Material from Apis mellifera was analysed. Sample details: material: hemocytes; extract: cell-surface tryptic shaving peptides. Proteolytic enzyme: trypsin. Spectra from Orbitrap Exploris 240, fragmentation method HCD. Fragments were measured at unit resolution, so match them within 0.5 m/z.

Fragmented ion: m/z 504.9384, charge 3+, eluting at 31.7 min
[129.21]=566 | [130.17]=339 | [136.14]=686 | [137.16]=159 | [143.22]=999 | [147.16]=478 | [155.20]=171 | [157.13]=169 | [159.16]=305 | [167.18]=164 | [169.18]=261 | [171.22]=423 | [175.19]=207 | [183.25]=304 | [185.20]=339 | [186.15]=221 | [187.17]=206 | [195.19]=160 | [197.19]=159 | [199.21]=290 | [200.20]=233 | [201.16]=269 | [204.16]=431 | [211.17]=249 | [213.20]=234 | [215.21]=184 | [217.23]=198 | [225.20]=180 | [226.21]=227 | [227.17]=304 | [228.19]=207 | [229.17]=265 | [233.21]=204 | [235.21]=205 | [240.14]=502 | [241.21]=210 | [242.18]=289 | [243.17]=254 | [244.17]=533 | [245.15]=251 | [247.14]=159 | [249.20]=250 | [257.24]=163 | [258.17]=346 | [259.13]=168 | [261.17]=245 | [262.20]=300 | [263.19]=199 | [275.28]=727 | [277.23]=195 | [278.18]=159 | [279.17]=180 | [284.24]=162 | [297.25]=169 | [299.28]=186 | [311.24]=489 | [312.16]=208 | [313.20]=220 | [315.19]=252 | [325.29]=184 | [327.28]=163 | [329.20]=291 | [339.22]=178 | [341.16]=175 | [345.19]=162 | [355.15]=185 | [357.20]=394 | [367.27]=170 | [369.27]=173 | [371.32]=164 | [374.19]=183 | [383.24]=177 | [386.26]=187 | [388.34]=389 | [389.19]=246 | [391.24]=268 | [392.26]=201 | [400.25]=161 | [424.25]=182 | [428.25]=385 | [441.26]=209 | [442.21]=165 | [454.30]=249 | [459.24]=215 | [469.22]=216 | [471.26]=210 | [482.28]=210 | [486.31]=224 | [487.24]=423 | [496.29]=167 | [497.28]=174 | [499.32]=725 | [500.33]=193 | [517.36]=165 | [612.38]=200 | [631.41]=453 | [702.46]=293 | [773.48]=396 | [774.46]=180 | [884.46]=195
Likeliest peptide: AVEQALQAANELAGK
Chance of being right: 0.99
Modifications: none; Elemental formula: C64H109N19O23; Calculated mass: 1511.7944 Da; Precursor error: -0.7 ppm; Bond coverage: 11 of 14; Protein match: Pyruvate dehydrogenase E1 component subunit beta (PDHB, A0A7M6UMZ6); Residues: 237-251; Taxon: Apis mellifera; Measured neutral mass: 1511.793 Da; Order taken from the database: A1-V2, E3-Q4, A5-L6
Labelled peaks: a2 143.22; y1 147.16; b2 171.22; y2 204.16; y3-H2O 257.24; y3 275.28; y4 388.34; b4 428.25; b5-NH3 482.28; y5 517.36; b6 612.38; y6 631.41; y7 702.46; y8 773.48; y8 isotope 774.46